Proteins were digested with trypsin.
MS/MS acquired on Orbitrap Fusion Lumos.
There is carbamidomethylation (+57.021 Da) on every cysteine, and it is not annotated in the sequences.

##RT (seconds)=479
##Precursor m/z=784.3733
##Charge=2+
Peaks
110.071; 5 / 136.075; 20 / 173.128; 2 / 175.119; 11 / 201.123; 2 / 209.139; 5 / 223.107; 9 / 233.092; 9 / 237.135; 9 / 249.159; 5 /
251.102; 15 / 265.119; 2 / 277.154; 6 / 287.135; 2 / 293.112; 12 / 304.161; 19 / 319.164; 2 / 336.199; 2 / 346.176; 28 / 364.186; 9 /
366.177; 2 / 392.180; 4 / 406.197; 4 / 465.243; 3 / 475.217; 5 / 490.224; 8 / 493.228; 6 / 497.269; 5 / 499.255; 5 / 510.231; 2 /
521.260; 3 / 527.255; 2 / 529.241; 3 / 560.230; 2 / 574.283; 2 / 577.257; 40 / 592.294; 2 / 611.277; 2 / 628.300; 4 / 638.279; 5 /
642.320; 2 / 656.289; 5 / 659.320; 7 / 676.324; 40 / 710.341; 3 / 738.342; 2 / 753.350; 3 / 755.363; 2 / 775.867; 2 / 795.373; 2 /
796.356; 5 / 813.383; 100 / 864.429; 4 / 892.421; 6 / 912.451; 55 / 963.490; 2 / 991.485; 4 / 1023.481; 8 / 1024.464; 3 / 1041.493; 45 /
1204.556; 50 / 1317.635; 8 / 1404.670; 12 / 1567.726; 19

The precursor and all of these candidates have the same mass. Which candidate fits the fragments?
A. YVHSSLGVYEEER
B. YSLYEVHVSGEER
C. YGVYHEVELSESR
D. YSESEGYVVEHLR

The answer is YSLYEVHVSGEER, option B.

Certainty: secure, 99%
Explained peaks: immonium H = 110.071, immonium Y = 136.075, SL-CO internal = 173.128, y1 = 175.119, SL internal = 201.123, VH-CO internal = 209.139, a2 = 223.107, b2-H2O = 233.092, VH internal = 237.135, LY-CO internal = 249.159, b2 = 251.102, YE-CO internal = 265.119, LY internal = 277.154, y2-NH3 = 287.135, YE internal = 293.112, y2 = 304.161, b3-H2O = 346.176, b3 = 364.186, EVH internal = 366.177, YEV internal = 392.180, LYE internal = 406.197, EVHV internal = 465.243, y4 = 490.224, SLYE internal = 493.228, YEVH internal = 529.241, y5-NH3 = 560.230, y5 = 577.257, a5 = 628.300, b5-H2O = 638.279, b5 = 656.289, y11++ = 659.320, y6 = 676.324, b6 = 755.363, y7-H2O = 795.373, y7-NH3 = 796.356, y7 = 813.383, a7 = 864.429, b7 = 892.421, y8 = 912.451, a8 = 963.490, b8 = 991.485, y9-H2O = 1023.481, y9-NH3 = 1024.464, y9 = 1041.493, y10 = 1204.556, y11 = 1317.635, y12 = 1404.670, p = 1567.726